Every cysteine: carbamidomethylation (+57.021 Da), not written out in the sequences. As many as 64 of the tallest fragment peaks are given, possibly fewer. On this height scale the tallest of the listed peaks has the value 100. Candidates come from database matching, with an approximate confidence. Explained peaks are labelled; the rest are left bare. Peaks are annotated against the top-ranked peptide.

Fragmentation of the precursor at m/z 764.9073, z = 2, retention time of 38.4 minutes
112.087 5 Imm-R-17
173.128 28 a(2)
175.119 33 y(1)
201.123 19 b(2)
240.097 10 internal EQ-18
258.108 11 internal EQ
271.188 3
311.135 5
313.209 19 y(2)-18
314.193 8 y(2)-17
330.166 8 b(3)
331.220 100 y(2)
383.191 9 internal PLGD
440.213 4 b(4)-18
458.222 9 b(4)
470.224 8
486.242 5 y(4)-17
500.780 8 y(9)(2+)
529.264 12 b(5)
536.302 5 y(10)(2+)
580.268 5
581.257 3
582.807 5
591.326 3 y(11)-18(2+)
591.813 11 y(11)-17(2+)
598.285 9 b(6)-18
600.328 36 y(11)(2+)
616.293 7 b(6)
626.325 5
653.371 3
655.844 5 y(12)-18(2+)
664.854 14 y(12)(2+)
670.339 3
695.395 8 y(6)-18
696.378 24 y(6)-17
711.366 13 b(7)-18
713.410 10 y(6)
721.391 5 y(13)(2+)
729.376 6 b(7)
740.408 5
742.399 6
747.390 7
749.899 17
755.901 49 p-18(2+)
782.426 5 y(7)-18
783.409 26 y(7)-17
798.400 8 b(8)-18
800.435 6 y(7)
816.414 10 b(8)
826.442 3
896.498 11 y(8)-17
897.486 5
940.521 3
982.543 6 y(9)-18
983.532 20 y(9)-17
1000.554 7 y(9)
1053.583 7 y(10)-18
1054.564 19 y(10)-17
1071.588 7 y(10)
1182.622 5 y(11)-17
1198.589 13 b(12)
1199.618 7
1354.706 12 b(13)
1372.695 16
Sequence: SLEQASLSPLGDRR
How sure: very strong, 99%
Could also be: none found
Mods: none
Chemical formula: C63H109N21O23
Theoretical neutral mass: 1527.8005 Da
Precursor error: -0.3 ppm
Share of listed intensity explained: 86%
Bonds covered: 10 of 13

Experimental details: Origin (species): Homo sapiens. The sample was digested using trypsin. For these spectra the fragmentation method was HCD.